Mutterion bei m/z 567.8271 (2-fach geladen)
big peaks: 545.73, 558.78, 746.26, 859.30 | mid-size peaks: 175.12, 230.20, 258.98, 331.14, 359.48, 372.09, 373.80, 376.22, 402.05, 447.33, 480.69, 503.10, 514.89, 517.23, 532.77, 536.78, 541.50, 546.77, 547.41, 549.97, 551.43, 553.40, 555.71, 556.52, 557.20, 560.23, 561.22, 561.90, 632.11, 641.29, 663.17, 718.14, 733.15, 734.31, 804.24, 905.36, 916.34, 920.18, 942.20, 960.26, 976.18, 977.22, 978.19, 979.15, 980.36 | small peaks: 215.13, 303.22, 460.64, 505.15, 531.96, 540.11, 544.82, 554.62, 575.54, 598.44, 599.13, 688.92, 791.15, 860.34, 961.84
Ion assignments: y_1 175.12; y_5 632.11; y_6 733.15; y_7 804.24; b_1 331.14; b_2 402.05; b_3 503.10; b_4 560.23; b_5 746.26; b_6 859.30; b_7 960.26; y_2-NH3 258.98; y_3-NH3 372.09; y_4-H2O 557.20; a_1 303.22; p-H2O++ 558.78; b_6 13C 860.34
Top hit: (+229.16)-TATGWLTR
Est. probability: 99%
Alternative assignments: n/a
Modifications: a TMT 6/10/11-plex tag on the N-terminus; Monoisotopic mass: 1133.6396 Da; Precursor mass error: +0.0 ppm; Share of listed intensity explained: 38%; Bonds covered: 7 of 7; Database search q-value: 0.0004; Protein match: SAYSvFN domain-containing protein 1 (Saysd1, Q8K190); Residues: 44-51; Organism: Mus musculus; Neutral mass: 1133.640 Da; Order not shown by the fragments: none

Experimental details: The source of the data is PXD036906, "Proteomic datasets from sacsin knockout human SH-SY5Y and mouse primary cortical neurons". Derived from Mus musculus. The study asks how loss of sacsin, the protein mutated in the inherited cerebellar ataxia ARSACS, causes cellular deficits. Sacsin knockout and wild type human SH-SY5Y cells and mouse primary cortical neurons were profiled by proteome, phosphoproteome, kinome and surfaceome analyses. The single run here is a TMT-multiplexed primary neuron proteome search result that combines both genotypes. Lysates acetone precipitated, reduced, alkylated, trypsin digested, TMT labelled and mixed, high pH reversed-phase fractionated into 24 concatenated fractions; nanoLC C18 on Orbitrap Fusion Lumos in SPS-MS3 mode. Protease: trypsin. MS2 fragmentation method: CID. Fragment masses are of low resolution, good to about 0.5 m/z.